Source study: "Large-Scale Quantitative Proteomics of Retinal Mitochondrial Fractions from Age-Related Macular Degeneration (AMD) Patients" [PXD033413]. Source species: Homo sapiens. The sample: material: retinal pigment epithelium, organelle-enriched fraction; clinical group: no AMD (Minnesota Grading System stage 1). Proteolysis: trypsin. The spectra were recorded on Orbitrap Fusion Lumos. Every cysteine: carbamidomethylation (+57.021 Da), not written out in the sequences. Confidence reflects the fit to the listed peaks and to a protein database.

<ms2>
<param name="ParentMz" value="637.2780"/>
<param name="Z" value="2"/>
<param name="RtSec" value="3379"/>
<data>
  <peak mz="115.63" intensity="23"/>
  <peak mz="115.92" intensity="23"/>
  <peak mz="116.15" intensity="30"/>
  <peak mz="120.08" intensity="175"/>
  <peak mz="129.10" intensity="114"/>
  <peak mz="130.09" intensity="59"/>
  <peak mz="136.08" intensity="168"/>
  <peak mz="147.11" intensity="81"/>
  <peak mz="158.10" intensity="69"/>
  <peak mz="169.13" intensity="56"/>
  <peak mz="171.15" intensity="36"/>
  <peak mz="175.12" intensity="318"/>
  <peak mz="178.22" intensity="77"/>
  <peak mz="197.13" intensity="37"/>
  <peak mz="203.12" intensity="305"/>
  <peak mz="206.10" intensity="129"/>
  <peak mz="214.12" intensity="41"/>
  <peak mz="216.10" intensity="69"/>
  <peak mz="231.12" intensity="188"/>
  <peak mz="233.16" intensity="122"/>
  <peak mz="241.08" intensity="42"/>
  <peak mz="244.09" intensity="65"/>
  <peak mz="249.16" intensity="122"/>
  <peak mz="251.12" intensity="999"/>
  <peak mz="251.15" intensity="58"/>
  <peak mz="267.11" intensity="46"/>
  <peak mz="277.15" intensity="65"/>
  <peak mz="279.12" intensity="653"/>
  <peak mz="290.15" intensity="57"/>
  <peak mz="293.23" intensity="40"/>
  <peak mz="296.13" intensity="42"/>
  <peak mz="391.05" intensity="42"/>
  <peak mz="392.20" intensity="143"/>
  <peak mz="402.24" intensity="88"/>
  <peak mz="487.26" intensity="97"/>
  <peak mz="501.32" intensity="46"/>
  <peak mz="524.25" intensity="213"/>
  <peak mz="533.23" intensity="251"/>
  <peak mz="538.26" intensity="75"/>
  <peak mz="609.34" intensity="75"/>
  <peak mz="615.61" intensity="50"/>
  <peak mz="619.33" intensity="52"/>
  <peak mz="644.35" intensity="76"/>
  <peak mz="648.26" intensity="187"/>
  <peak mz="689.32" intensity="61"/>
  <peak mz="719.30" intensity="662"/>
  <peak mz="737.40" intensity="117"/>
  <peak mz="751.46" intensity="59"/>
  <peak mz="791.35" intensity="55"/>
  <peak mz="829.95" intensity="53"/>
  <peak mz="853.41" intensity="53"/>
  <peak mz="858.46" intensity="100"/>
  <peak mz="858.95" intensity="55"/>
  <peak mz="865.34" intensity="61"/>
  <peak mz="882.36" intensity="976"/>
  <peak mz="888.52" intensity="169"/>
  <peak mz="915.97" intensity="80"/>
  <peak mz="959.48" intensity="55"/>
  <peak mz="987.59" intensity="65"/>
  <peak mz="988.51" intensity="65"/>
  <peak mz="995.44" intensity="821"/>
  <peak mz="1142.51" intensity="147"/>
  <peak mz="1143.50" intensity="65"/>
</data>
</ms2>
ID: MFLYADNEDR
Certainty: almost certain
PTMs: none
Elemental formula: C55H80N14O19S
Theoretical neutral mass: 1272.5445 Da
Share of listed intensity explained: 62%
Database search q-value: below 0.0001
Protein: Vacuolar protein sorting-associated protein VTA1 homolog (VTA1, Q9NP79)
Location: 97-106
Species: Homo sapiens
Precursor neutral mass: 1272.541 Da
Order not fixed by the main ion series: N7-D9
Identified fragments: 175.12: y1; 533.23: y4; 648.26: y5; 719.30: y6; 882.36: y7; 995.44: y8; 1142.51: y9; 279.12: b2; 392.20: b3; 865.34: y7-NH3; 251.12: a2; 216.10: internal-NE-CO; 244.09: internal-NE; 249.16: internal-LY-CO; 277.15: internal-LY; 120.08: imm F; 136.08: imm Y